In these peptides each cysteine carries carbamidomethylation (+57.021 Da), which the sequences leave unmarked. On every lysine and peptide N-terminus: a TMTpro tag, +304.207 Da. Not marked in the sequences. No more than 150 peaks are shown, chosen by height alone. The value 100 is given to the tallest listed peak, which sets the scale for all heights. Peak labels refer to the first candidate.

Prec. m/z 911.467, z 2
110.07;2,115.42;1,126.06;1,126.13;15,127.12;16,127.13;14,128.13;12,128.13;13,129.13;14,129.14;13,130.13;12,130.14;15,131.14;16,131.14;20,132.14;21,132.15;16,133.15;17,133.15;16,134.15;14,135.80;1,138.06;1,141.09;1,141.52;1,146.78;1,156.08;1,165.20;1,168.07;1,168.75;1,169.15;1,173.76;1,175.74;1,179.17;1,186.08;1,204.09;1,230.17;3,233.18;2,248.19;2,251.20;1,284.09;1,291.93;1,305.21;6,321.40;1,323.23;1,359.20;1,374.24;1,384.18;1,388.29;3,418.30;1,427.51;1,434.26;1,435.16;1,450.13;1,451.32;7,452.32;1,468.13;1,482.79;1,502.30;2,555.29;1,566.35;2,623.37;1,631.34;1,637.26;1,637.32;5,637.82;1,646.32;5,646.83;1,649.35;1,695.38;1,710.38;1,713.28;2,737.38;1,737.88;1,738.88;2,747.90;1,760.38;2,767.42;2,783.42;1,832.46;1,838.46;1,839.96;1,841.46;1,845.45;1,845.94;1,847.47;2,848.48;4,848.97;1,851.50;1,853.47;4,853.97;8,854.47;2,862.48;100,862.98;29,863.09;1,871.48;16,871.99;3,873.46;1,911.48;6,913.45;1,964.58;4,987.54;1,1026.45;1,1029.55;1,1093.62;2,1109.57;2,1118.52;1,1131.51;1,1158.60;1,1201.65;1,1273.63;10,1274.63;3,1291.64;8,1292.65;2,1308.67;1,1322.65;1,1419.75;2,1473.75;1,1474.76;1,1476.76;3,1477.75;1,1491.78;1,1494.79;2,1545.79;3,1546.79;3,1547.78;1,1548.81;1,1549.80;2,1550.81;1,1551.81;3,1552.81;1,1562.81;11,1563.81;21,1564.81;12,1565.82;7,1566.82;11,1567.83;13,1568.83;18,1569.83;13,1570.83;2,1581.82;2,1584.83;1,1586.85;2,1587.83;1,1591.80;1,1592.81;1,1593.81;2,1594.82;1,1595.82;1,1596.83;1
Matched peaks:
126.13 reporter ion
127.12 reporter ion
127.13 reporter ion
128.13 reporter ion
128.13 reporter ion
129.13 reporter ion
129.14 reporter ion
130.13 reporter ion
130.14 reporter ion
131.14 reporter ion
131.14 reporter ion
132.14 reporter ion
132.15 reporter ion
133.15 reporter ion
133.15 reporter ion
134.15 reporter ion
305.21 cleaved tag
451.32 y1
452.32 y1 M+1
482.79 y5(2+)
502.30 b2-H3PO4
566.35 y2
631.34 b3-H3PO4
637.32 b8-H3PO4(2+)
637.82 b8-H3PO4(2+) M+1
695.38 y3
760.38 b4-H3PO4
851.50 y4
862.48 precursor-H3PO4(2+)
862.98 precursor-H3PO4(2+) M+1
873.46 b5-H3PO4
964.58 y5
1093.62 y6
1158.60 b7-H3PO4
1273.63 b8-H3PO4
1274.63 b8-H3PO4 M+1
Peptide: S[+79.9663]QEELREDK, secure, 99%
Formula: C61[13C]14H127N16[15N]4O29P
Calculated mass: 1820.9167 Da
Matched intensity: 61%
Cleavages seen: 6 of 8
Organism: Homo sapiens
Precursor neutral mass: 1820.919 Da
Order not fixed by the main ion series: S1-E3

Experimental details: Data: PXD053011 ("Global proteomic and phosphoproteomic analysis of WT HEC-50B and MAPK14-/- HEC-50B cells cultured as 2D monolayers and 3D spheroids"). Derived from Homo sapiens. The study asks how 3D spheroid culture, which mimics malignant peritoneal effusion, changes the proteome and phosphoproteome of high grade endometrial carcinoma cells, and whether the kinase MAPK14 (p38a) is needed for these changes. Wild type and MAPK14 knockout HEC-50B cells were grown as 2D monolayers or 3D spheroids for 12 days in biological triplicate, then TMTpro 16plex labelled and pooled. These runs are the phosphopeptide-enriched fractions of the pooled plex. Experimental condition: strain: HEC-50B; material: cells; time: 12 days culture; extract: phosphopeptides (Fe-NTA enrichment); mixed conditions: wild type and MAPK14 knockout, 2D monolayer and 3D spheroid; fraction: 3. The protease used was trypsin. Peptides were fragmented with HCD and the spectra were recorded on Orbitrap Exploris 480.